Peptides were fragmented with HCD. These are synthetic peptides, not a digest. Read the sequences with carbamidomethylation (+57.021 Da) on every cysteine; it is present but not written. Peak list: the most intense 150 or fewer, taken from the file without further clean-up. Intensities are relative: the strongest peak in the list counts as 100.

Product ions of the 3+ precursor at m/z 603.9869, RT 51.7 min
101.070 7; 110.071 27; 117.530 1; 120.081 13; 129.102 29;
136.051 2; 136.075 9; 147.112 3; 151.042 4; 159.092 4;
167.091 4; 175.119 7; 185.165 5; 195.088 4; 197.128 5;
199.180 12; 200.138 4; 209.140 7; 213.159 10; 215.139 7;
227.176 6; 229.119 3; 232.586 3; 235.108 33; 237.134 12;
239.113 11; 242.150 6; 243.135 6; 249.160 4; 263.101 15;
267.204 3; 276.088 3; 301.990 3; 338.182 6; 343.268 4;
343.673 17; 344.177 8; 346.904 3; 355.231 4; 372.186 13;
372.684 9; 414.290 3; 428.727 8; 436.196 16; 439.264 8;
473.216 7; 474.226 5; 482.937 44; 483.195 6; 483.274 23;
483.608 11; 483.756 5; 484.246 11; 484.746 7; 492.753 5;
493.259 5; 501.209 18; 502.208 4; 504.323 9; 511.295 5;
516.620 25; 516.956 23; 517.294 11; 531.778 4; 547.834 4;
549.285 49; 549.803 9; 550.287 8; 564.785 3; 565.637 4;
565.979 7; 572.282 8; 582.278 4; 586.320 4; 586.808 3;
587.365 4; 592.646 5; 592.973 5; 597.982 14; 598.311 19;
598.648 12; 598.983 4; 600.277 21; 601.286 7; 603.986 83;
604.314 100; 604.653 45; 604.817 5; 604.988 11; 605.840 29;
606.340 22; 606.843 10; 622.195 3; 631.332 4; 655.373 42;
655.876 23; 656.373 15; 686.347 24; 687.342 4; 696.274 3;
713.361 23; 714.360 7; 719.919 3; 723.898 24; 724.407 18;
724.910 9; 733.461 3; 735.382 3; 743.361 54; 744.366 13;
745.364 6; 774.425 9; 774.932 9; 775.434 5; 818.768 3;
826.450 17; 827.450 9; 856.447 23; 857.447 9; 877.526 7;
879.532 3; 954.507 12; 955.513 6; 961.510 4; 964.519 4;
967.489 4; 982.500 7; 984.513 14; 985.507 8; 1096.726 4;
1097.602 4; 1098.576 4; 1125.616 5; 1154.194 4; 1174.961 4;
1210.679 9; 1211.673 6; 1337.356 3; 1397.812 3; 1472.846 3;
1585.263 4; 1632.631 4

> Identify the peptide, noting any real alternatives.
1) DFTHVLLQLGHLCTR (confidence 99%)

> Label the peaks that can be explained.
precursor^3 at 603.986; y6 at 743.361; y4 at 549.285; y12^3 at 482.937; y11^2 at 655.373; a2 at 235.108; y10^2 at 605.840; Imm-H at 110.071; y13^3 at 516.620; y5 at 686.347; y12^2 at 723.898; y12^3 13C at 483.274; b6 at 713.361; y7 at 856.447; y11^2 13C at 655.876; y13^3 13C at 516.956; y10^2 13C at 606.340; b5 at 600.277; precursor-17^3 at 598.311; b4 at 501.209; y5^2 at 343.673; b7 at 826.450; y3 at 436.196; b2 at 263.101; y11^2 13C2 at 656.373; precursor-18^3 at 597.982; y8 at 984.513; y6^2 at 372.186; y6 13C at 744.366; Imm-F at 120.081; internal LL-28 at 199.180; b8 at 954.507; internal HV at 237.134; precursor-17^3 13C at 598.648; y12^3 13C2 at 483.608; y13^3 13C2 at 517.294; y8-17^2 at 484.246; internal TH at 239.113; y10^2 13C2 at 606.843; internal VL at 213.159; y13^2 at 774.425; b7 13C at 827.450; y13^2 13C at 774.932; y6^2 13C at 372.684; y7 13C at 857.447; y10 at 1210.679; y7^2 at 428.727; a5 at 572.282; y5^2 13C at 344.177; y4 13C at 550.287; Imm-Q at 101.070; b6 13C at 714.360; y8-17^2 13C at 484.746; internal HV-28 at 209.140; a4 at 473.216; y1 at 175.119; b5 13C at 601.286; y10 13C at 1211.673; internal LL at 227.176; internal LQ at 242.150; b8 13C at 955.513; y6 13C2 at 745.364; internal THV at 338.182; b4-18 at 483.195; internal VL-28 at 185.165; y8^2 13C at 493.259; y8^2 at 492.753; y13^2 13C2 at 775.434; y8-18^2 at 483.756; precursor-17^3 13C2 at 598.983; b11^2 at 631.332; internal GH at 195.088; y8-17 at 967.489; internal GH-28 at 167.091; internal LLQ at 355.231; b5-18 at 582.278; y9 at 1097.602; b4 13C at 502.208